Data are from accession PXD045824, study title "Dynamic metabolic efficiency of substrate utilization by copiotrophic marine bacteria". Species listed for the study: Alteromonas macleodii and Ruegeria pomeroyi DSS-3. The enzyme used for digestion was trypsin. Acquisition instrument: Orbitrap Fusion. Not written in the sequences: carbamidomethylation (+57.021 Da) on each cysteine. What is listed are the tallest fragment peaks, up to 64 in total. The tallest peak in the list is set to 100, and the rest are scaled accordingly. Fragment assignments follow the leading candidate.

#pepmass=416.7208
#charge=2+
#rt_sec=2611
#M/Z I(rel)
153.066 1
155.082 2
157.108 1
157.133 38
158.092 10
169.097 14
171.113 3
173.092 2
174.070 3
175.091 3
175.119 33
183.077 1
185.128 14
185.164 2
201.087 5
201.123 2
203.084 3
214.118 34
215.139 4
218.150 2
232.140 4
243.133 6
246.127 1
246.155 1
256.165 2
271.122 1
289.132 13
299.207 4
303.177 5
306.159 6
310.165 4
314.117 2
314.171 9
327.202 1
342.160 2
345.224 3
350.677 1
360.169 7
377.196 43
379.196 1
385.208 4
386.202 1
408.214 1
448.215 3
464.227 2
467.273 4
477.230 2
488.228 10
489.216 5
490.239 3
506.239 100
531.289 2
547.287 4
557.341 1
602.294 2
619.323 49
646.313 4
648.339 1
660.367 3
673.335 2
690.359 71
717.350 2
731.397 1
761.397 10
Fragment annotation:
175.119: y1 +R
306.159: y2 +M
377.196: y3 +A
506.239: y4 +E
619.323: y5 +I
310.165: y5 2+
690.359: y6 +A
761.397: y7 +A
214.118: b3 +AAA
327.202: b4 +I
157.108: y1-H2O
158.092: y1-NH3
289.132: y2-NH3
360.169: y3-NH3
488.228: y4-H2O
489.216: y4-NH3
602.294: y5-NH3
673.335: y6-NH3
299.207: a4
157.133: internal AI-CO
173.092: internal EA-CO
175.091: internal AM-CO
183.077: internal EA-H2O
185.128: internal AI
201.087: internal EA
203.084: internal AM
215.139: internal IE-CO
243.133: internal IE
256.165: internal AAI
314.171: internal AIE
385.208: internal AAIE
Match: AAAIEAMR
Match confidence: 0.99
Theoretical neutral mass: 831.4273 Da; Share of listed intensity explained: 85%; Bond coverage: 7 of 7; Taxon: Ruegeria pomeroyi; Measured neutral mass: 831.427 Da